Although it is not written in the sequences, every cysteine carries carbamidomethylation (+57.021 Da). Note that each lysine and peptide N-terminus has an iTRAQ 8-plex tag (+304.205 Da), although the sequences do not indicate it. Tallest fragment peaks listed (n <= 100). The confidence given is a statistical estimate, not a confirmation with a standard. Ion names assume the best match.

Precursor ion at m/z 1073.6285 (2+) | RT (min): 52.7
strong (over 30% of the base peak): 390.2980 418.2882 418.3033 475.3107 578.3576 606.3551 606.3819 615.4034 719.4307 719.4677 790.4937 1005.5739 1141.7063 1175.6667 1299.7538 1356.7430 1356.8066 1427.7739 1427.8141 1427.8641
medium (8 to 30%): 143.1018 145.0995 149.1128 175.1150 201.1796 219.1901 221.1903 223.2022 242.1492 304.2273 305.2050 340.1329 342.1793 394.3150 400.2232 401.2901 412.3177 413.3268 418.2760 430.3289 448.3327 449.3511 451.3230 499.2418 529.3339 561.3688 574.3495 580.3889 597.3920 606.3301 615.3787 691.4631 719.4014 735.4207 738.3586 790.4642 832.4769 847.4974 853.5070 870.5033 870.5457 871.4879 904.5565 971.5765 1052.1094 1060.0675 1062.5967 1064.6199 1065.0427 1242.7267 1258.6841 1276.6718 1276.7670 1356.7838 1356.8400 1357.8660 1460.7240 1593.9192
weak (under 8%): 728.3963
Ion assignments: 401.2901 is y3, 971.5765 is y8, 1242.7267 is y11, 1299.7538 is y12, 1356.7838 is y13, 1427.8141 is y14, 418.3033 is b1, 475.3107 is b2, 606.3551 is b3, 719.4307 is b4, 790.4937 is b5, 847.4974 is b6, 1005.5739 is b8, 1062.5967 is b9, 1175.6667 is b10, 853.5070 is y7-NH3, 390.2980 is a1, 578.3576 is a3, 1064.6199 is p-H2O 2+, 242.1492 is internal-IAG
Rank 1: LGMIAGGTGITPMLQLIR
Reliability: confident, 99%
Theoretical neutral mass: 2145.2321 Da
Share of listed intensity explained: 36%
Stretches of unproven order: T11-Q15, L16-R18

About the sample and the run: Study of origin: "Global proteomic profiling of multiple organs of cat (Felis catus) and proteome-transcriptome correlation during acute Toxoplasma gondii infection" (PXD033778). The sample analysed here came from Felis catus. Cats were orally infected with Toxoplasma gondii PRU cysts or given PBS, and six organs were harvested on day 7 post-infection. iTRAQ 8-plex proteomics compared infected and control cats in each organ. Conditions of this sample: time: 7 days post-infection. The peptides come from proteins digested with trypsin. Instrument: TripleTOF 5600.